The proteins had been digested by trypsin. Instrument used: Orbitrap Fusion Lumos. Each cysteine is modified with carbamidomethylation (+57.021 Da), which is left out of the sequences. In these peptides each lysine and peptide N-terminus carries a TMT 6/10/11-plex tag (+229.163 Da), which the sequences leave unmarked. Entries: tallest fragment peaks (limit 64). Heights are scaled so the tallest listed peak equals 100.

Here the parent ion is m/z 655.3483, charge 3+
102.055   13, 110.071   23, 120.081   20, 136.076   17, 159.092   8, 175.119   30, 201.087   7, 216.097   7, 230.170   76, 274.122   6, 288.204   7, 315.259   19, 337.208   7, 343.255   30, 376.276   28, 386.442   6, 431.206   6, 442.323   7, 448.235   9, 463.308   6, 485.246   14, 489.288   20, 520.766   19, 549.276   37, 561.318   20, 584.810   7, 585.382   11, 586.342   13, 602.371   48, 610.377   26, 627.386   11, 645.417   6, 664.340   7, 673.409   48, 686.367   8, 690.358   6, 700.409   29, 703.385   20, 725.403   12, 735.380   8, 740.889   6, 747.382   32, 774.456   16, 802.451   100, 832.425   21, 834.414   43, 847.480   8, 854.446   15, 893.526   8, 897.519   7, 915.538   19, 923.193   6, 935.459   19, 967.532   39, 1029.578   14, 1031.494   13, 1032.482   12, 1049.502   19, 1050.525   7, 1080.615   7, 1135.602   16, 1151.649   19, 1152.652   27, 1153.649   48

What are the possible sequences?
TGTLAELNTSGELCIR
Probability correct: 99%

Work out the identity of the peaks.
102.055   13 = imm. E, 110.071   23 = ?, 120.081   20 = ?, 136.076   17 = ?, 159.092   8 = ?, 175.119   30 = y1, 201.087   7 = ?, 216.097   7 = ?, 230.170   76 = tag ion, 274.122   6 = ?, 288.204   7 = y2, 315.259   19 = ?, 337.208   7 = ?, 343.255   30 = ?, 376.276   28 = ?, 386.442   6 = ?, 431.206   6 = y3-NH3, 442.323   7 = ?, 448.235   9 = y3, 463.308   6 = ?, 485.246   14 = ?, 489.288   20 = b3, 520.766   19 = ?, 549.276   37 = ?, 561.318   20 = y4, 584.810   7 = ?, 585.382   11 = ?, 586.342   13 = ?, 602.371   48 = b4, 610.377   26 = ?, 627.386   11 = ?, 645.417   6 = a5, 664.340   7 = ?, 673.409   48 = b5, 686.367   8 = ?, 690.358   6 = y5, 700.409   29 = ?, 703.385   20 = ?, 725.403   12 = ?, 735.380   8 = ?, 740.889   6 = ?, 747.382   32 = y6, 774.456   16 = a6, 802.451   100 = b6, 832.425   21 = ?, 834.414   43 = y7, 847.480   8 = ?, 854.446   15 = ?, 893.526   8 = ?, 897.519   7 = b7-H2O, 915.538   19 = b7, 923.193   6 = ?, 935.459   19 = y8, 967.532   39 = ?, 1029.578   14 = b8, 1031.494   13 = y9-H2O, 1032.482   12 = y9-NH3, 1049.502   19 = y9, 1050.525   7 = ?, 1080.615   7 = ?, 1135.602   16 = ?, 1151.649   19 = ?, 1152.652   27 = ?, 1153.649   48 = ?

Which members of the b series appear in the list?
b3, b4, b5, b6, b7 and b8.

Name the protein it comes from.
Medium-chain acyl-CoA ligase ACSF2, mitochondrial (ACSF2, A0ABI8ADC0), residues 421 to 436.

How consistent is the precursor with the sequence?
Theoretical m/z 655.3489; mass error -0.8 ppm.

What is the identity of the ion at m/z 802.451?
m/z 802.451 represents b6, namely the first 6 residues (TGTLAE), charge 1+.